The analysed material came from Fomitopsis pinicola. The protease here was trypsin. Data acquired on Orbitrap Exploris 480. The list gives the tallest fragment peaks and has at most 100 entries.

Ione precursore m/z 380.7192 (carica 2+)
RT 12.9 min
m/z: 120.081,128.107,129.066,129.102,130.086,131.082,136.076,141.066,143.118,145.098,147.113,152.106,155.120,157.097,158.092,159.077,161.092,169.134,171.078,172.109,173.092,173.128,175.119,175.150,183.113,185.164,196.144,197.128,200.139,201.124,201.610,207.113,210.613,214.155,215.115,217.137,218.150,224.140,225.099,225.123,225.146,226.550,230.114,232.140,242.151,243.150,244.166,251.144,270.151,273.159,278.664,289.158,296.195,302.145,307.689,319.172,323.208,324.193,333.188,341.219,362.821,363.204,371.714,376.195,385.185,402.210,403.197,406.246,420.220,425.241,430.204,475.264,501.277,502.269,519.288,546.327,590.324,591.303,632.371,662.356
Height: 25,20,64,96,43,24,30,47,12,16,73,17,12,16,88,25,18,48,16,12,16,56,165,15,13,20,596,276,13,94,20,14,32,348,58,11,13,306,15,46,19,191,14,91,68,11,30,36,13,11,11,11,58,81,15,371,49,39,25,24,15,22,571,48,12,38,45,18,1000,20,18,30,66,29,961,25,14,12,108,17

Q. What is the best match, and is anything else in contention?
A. QLVTSGR
Probability correct: 0.99
Alternative assignments: n/a

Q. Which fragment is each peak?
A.
y1 175.119
y2 232.140
y3 319.172
y4 420.220
y4²⁺ 210.613
y5 519.288
y6 632.371
b2 242.151
b3 341.219
y1-NH3 158.092
y2-NH3 215.115
y3-NH3 302.145
y4-H2O 402.210
y4-NH3 403.197
y4-H2O²⁺ 201.610
y5-H2O 501.277
y5-NH3 502.269
y5-H2O²⁺ 251.144
y6-H2O²⁺ 307.689
b2-H2O 224.140
b2-NH3 225.123
b3-H2O 323.208
b3-NH3 324.193
b4-NH3 425.241
a2 214.155
prec-H2O²⁺ 371.714
int VT-CO 173.128
int VT-H2O 183.113
int VT 201.124

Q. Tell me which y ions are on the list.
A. y1, y2, y3, y4, y5 and y6.

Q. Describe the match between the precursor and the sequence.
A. The deviation from the calculated m/z of 380.7192 is -0.1 ppm.

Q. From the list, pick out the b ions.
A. b2 and b3.

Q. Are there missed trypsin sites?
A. Zero missed sites.